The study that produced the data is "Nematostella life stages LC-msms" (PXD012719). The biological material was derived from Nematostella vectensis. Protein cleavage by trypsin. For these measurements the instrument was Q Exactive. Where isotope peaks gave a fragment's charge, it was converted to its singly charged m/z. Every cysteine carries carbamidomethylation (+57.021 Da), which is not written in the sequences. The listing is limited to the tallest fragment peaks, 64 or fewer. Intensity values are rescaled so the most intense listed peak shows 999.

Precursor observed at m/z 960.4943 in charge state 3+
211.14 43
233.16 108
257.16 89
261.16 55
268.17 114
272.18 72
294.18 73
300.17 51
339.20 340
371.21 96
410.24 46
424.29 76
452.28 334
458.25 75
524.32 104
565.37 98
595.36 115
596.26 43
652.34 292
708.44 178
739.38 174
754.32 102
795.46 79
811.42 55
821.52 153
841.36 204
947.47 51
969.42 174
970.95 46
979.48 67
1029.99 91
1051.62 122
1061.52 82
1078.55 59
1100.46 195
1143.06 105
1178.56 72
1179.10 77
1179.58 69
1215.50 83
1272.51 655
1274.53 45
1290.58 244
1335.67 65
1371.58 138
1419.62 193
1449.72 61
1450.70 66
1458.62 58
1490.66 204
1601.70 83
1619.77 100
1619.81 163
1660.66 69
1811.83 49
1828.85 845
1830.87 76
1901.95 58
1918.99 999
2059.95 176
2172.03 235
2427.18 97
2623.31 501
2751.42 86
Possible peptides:
- AGKPVAALITEPIQAEGGDNHASPNFFK [99%]
Modifications: none | Theoretical neutral mass: 2878.4614 Da | Error: -0.1 ppm | Explained intensity: 53% | Bond coverage: 16 of 27 | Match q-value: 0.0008 | From protein: (S)-3-amino-2-methylpropionate transaminase (NEMVEDRAFT_v1g227385, A7SPT6) | Location: 238-265 | Protein's organism: Nematostella vectensis
Peak identities: internal PI = 211.14, b(3) = 257.16, internal PVA = 268.17, y(2) = 294.18, internal PIQ = 339.20, internal PIQA = 410.24, internal PVAAL = 452.28, b(6) = 524.32, internal PVAALI = 565.37, b(7) = 595.36, y(5) = 652.34, b(8) = 708.44, y(6) = 739.38, b(9) = 821.52, y(8) = 947.47, y(18)-17^2 = 970.95, y(19)^2 = 1029.99, b(11) = 1051.62, y(9) = 1061.52, y(21)^2 = 1143.06, y(12) = 1290.58, y(13) = 1419.62, y(14) = 1490.66, y(15)-17 = 1601.70, y(17)-17 = 1811.83, y(17) = 1828.85, y(20) = 2172.03, y(23) = 2427.18, y(25) = 2623.31, y(26) = 2751.42